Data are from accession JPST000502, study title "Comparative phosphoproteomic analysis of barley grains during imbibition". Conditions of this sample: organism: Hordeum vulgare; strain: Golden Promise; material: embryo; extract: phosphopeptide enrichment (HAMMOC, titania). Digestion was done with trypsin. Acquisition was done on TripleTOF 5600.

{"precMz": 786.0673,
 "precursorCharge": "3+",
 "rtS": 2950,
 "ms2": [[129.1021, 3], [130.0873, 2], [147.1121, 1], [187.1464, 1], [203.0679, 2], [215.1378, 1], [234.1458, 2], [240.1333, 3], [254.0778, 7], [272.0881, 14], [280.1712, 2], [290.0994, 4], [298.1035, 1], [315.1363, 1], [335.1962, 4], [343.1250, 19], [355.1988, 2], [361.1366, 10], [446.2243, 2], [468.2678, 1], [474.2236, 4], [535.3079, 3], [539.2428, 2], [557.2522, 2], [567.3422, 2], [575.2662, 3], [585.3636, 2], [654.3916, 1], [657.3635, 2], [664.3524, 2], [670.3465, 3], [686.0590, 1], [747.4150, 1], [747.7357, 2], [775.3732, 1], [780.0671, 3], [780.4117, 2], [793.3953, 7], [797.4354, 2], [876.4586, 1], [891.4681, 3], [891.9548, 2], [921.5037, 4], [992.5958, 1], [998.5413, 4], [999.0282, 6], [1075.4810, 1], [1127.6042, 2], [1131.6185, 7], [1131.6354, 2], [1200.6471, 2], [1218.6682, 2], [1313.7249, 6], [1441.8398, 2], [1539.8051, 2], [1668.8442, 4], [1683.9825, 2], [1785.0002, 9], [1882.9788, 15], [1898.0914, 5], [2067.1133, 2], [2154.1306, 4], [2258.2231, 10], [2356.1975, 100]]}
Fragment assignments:
147.11  y1 +K
234.15  y2 +S
335.20  y3 +T
535.31  y5 +TV
664.35  y6 +E
793.40  y7 +E
921.50  y8 +K
1131.62  y10 +PL
1539.81  y13 +KLS(ph)
1668.84  y14 +E
891.47  y15^2 +I
1882.98  y16 +T
998.54  y17^2 +I
2067.11  y18 +A
2154.13  y19 +S
203.07  b2 +DS
290.10  b3 +S
361.14  b4 +A
474.22  b5 +I
575.27  b6 +T
129.10  y1-H2O
130.09  y1-NH3
775.37  y7-H2O
1200.65  y11-H3PO4
1313.72  y12-H3PO4
657.36  y12-H3PO4^2
1441.84  y13-H3PO4
1683.98  y15-H3PO4
1785.00  y16-H3PO4
1898.09  y17-H3PO4
272.09  b3-H2O
343.13  b4-H2O
557.25  b6-H2O
670.35  b7-H2O
1127.60  b11-H3PO4
446.22  a5
780.07  precursor-H2O^3
2356.20  precursor
187.15  int. IT-CO
215.14  int. IT
Top hit: DSSAITIEKLS(ph)PLKEETVTSK (99%)
Formula: C98H171N24O40P; Calculated monoisotopic mass: 2355.1822 Da; Mass error: -0.9 ppm; Backbone bonds with an ion: 15 of 20; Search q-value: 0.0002; Order not fixed by the main ion series: D1-S2, K9-S11, P12-L13, T17-V18